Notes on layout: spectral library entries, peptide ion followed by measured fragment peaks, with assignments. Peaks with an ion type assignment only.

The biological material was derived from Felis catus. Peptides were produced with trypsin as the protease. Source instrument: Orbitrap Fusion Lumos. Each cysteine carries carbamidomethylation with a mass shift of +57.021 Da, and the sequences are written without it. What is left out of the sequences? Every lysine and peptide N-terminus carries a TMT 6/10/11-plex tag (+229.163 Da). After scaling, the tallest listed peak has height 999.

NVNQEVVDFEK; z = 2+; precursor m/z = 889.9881
(230.170 999) = intact tag
(344.213 601) = b1
(376.275 586) = y1
(415.284 382) = a2
(443.280 313) = b2
(652.385 825) = y3
(767.410 313) = y4
(814.423 304) = b5
(866.480 302) = y5
(881.474 887) = precursor-NH3^2
(913.489 246) = b6
(965.547 316) = y6
(1127.582 555) = b8
(1336.682 332) = y9
Est. probability: 0.99

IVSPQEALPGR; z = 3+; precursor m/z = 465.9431
(102.054 137) = immonium E
(175.118 232) = y1
(226.118 129) = internal-PQ
(230.169 426) = intact tag
(312.166 238) = y3-NH3
(315.259 132) = a1
(329.192 448) = y3
(343.253 308) = b1
(442.276 188) = y4
(442.321 398) = b2
(511.342 360) = b3-H2O
(513.314 427) = y5
(529.353 999) = b3
(624.344 104) = y6-H2O
(642.355 386) = y6
(753.386 179) = y7-NH3
(754.463 141) = b5
(770.416 102) = y7
Est. probability: 0.99

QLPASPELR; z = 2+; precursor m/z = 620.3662
(158.092 108) = y1-NH3
(175.118 471) = y1
(227.102 113) = internal-PE
(230.169 627) = intact tag
(271.175 143) = y2-NH3
(288.202 853) = y2
(330.233 257) = a1
(358.228 847) = b1
(443.318 172) = a2
(471.311 841) = b2
(497.270 167) = y4-NH3
(514.297 135) = y4
(611.362 114) = precursor-H2O^2
(611.853 160) = precursor-NH3^2
(639.401 216) = b4
(698.435 100) = a5
(708.420 115) = b5-H2O
(726.432 466) = b5
(769.418 999) = y7
(882.500 541) = y8
(924.534 133) = a7
(952.528 723) = b7
Est. probability: 0.99

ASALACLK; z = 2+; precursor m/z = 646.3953
(230.170 999) = intact tag
(273.212 124) = a1
(301.207 293) = b1
(376.275 445) = y1
(388.239 180) = b2
(431.282 74) = a3
(459.276 339) = b3
(489.359 156) = y2
(544.366 85) = a4
(572.359 394) = b4
(637.389 59) = precursor-H2O^2
(643.396 339) = b5
(649.389 320) = y3
(720.426 460) = y4
(775.432 79) = a6
(803.427 329) = b6
(833.509 205) = y5
(904.545 128) = y6
(916.509 112) = b7
(991.576 333) = y7
Est. probability: 0.99

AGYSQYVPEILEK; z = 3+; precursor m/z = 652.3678
(136.075 701) = immonium Y
(199.107 152) = internal-PE-CO
(216.097 70) = internal-SQ
(227.102 393) = internal-PE
(230.169 358) = intact tag
(340.186 182) = internal-PEI
(376.275 660) = y1
(479.294 106) = y6^2
(505.317 433) = y2
(521.291 213) = b3
(590.312 72) = b4-H2O
(608.322 146) = b4
(618.401 437) = y3
(708.388 117) = a5
(731.484 288) = y4
(736.381 999) = b5
(860.524 83) = y5
(871.447 186) = a6
(899.444 800) = b6
(957.578 841) = y6
(998.513 283) = b7
Est. probability: 0.99